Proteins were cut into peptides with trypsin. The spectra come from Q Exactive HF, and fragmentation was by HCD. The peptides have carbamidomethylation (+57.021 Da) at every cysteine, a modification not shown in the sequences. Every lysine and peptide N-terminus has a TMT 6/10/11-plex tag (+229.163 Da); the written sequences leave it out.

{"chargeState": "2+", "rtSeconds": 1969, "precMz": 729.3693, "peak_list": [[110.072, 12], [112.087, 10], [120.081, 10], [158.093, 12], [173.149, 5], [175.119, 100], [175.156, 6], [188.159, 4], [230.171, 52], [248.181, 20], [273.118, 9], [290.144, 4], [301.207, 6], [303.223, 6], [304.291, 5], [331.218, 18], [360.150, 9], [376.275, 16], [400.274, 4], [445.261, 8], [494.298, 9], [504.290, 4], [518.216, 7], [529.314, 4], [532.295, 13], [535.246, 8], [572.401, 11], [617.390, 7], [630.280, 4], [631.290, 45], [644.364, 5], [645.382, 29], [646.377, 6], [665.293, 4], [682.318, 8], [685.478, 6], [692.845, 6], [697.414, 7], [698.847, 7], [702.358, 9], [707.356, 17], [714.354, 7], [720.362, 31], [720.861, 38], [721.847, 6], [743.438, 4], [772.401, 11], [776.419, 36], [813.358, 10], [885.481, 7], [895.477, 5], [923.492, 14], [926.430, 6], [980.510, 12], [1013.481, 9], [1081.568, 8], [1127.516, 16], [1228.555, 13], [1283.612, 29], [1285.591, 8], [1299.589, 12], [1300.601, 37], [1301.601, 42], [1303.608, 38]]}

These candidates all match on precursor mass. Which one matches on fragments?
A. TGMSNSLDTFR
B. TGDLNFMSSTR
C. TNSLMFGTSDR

C: TNSLMFGTSDR.

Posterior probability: 99%
Assigned peaks: imm R-17 at 112.087, imm F at 120.081, y1-17 at 158.093, y1 at 175.119, whole tag at 230.171, y2-17 at 273.118, y2 at 290.144, a1 at 303.223, b1 at 331.218, y3-17 at 360.150, b2 at 445.261, a3 at 504.290, y5-17 at 518.216, b3 at 532.295, y5 at 535.246, b4 at 645.382, y6-17 at 665.293, y6 at 682.318, parent-18^2+ at 720.362, parent-17^2+ at 720.861, b5 at 776.419, y7 at 813.358, b6 at 923.492, y8 at 926.430, b7 at 980.510, y9 at 1013.481, b8 at 1081.568, y10 at 1127.516, b10 at 1283.612